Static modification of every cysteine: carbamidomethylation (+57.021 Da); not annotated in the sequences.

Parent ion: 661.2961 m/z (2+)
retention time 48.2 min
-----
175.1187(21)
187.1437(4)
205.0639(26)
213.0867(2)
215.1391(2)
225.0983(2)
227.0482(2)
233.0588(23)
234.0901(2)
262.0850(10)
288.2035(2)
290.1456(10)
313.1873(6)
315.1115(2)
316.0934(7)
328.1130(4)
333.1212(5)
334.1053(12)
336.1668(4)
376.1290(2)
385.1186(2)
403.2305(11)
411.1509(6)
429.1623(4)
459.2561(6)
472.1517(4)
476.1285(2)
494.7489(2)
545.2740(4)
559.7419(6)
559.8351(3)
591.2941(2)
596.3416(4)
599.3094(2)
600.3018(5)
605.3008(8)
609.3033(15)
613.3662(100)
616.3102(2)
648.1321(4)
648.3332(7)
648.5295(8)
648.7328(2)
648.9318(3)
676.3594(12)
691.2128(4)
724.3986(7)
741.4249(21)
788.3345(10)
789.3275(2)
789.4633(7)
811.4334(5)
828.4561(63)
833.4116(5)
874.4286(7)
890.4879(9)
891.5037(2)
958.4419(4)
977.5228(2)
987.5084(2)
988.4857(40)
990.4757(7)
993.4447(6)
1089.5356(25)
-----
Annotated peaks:
m/z 175.1187: y1
m/z 290.1456: y2
m/z 403.2305: y3
m/z 613.3662: y5
m/z 741.4249: y6
m/z 828.4561: y7
m/z 988.4857: y8
m/z 494.7489: y8(2+)
m/z 1089.5356: y9
m/z 545.2740: y9(2+)
m/z 333.1212: b3
m/z 596.3416: y5-NH3
m/z 724.3986: y6-NH3
m/z 811.4334: y7-NH3
m/z 315.1115: b3-H2O
m/z 691.2128: b6-NH3
m/z 234.0901: int. TC-CO
m/z 262.0850: int. TC
m/z 376.1290: int. CSQ
Top candidate: CATCSQPILDR as its M+1 isotope (confidence 0.90)
Calculated monoisotopic mass: 1319.5962 Da
Matched intensity: 57%
Protein: Thyroid receptor-interacting protein 6 (TRIP6, Q15654)
Organism: Homo sapiens
Residues the ladder does not order: C1-A2, P7-I8

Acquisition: Origin (species): Homo sapiens. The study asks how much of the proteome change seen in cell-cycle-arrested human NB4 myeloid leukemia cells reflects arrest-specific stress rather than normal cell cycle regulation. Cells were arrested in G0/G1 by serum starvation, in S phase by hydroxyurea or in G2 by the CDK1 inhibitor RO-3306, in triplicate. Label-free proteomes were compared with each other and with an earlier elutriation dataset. The sample: strain: NB4; material: cells; medium: RPMI-1640; method: label-free nanoLC-MS/MS, Q Exactive, Top10 HCD. The peptides result from digestion with trypsin. Fragmentation type: HCD.